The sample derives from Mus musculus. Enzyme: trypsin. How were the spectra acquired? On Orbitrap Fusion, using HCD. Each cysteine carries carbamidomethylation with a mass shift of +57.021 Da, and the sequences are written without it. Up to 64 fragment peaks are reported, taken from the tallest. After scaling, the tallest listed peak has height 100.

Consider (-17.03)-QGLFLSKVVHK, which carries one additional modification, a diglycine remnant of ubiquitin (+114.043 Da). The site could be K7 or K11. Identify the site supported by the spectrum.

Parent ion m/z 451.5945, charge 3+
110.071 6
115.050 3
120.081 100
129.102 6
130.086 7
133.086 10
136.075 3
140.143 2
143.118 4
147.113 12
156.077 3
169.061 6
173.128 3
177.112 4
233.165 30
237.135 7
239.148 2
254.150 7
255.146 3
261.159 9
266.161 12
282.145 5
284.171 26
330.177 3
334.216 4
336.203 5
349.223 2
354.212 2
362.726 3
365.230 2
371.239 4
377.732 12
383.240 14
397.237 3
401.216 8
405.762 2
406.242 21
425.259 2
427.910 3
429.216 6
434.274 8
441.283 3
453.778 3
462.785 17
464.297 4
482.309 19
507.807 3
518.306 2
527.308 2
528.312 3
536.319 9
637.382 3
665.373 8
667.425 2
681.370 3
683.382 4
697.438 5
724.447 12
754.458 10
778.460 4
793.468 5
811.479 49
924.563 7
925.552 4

The signal assigned to y2 at 284.171, y3 at 383.240 and y4 at 482.309 is compatible with K7 and not with K11. The modification is located at K7, i.e. (-17.03)-QGLFLSK(+114.04)VVHK.

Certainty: 0.99
Interpreted peaks:
110.07,imm H
120.08,imm F
129.10,y1-H2O
130.09,y1-NH3
147.11,y1
169.06,b2
233.17,internal LF-CO
237.14,internal VH
254.15,a3
261.16,internal LF
266.16,y2-H2O
282.15,b3
284.17,y2
330.18,internal SK(+114.04)
336.20,internal VVH
354.21,y5-NH3^2
362.73,y5^2
365.23,y3-H2O
383.24,y3
397.24,y6-H2O^2
401.22,a4
406.24,y6^2
429.22,b4
441.28,internal K(+114.04)VV
453.78,y7-H2O^2
462.79,y7^2
464.30,y4-H2O
482.31,y4
527.31,y8-H2O^2
528.31,internal SK(+114.04)VV
536.32,y8^2
724.45,y5
793.47,y6-H2O
811.48,y6
924.56,y7